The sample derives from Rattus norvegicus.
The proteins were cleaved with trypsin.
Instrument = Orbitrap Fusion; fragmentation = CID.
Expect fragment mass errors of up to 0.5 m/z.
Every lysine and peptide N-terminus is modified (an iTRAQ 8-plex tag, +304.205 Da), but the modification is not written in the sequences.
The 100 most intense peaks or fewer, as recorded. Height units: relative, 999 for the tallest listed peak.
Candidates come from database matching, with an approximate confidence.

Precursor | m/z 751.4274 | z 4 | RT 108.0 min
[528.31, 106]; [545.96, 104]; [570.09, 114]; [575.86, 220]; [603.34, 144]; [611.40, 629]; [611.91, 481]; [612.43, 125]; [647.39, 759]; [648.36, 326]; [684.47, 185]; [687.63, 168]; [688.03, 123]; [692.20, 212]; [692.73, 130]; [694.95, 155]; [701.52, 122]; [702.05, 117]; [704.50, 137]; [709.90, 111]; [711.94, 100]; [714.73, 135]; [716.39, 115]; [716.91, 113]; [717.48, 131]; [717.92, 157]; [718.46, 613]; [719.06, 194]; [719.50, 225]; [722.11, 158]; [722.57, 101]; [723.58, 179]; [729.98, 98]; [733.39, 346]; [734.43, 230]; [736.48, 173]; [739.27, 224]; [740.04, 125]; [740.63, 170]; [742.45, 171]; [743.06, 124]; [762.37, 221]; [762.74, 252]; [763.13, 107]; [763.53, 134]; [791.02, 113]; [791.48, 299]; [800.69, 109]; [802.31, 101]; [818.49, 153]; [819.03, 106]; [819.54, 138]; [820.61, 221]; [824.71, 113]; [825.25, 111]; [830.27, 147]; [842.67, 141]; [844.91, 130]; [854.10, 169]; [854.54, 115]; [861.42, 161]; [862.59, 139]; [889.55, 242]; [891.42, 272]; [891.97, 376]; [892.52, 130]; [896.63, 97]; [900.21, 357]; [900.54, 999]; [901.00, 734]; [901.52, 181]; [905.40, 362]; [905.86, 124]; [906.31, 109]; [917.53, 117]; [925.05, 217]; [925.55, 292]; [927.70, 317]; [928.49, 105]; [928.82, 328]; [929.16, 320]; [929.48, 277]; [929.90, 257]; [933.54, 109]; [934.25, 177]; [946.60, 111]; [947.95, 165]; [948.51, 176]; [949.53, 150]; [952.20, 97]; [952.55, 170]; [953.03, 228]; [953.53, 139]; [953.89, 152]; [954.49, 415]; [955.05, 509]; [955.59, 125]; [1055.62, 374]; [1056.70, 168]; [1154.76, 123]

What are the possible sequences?
1. NLADKAPSMVAAAVTYSKPR (almost certain, 99%)

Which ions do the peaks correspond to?
b3+	603.34
b6++	611.40
y10++	684.47
y3+	704.50
b4+	718.46
y4+	791.48
b11++	854.10
b12++	889.55
y14++	891.97
b13++	925.05
y5+	954.49
y6+	1055.62
y6+ isotope	1056.70
y7+	1154.76